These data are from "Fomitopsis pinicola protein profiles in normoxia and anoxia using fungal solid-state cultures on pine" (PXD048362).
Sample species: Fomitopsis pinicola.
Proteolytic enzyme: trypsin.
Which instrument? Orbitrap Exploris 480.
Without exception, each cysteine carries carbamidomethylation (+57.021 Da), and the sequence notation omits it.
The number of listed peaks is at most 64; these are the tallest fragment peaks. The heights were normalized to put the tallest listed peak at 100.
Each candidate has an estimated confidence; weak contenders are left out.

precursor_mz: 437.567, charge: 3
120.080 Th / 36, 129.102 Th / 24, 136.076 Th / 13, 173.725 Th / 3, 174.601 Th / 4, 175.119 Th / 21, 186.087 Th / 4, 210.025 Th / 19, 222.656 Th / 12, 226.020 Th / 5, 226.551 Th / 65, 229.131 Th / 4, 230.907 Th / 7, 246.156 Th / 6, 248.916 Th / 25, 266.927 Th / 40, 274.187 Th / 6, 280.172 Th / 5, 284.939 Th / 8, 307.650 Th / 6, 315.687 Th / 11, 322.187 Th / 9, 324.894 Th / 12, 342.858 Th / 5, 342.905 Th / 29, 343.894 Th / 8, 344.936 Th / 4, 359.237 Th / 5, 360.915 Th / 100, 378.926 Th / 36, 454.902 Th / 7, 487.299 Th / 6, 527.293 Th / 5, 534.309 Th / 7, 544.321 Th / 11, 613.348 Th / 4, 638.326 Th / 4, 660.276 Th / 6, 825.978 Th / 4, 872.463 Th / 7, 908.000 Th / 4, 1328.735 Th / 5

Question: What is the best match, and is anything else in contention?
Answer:
1. FYKAEGAGQLAR [firm]

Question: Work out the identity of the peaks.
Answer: 120.080 immonium F | 136.076 immonium Y | 175.119 y1 | 229.131 y2-NH3 | 246.156 y2 | 359.237 y3 | 487.299 y4 | 527.293 y5-NH3 | 544.321 y5 | 872.463 y9

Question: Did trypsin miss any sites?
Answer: The count is 1, after K3.

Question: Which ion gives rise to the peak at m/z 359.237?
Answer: At m/z 359.237: y3, corresponding to the last 3 residues (LAR), charge 1+.

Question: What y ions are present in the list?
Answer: y1, y2, y3, y4, y5 and y9.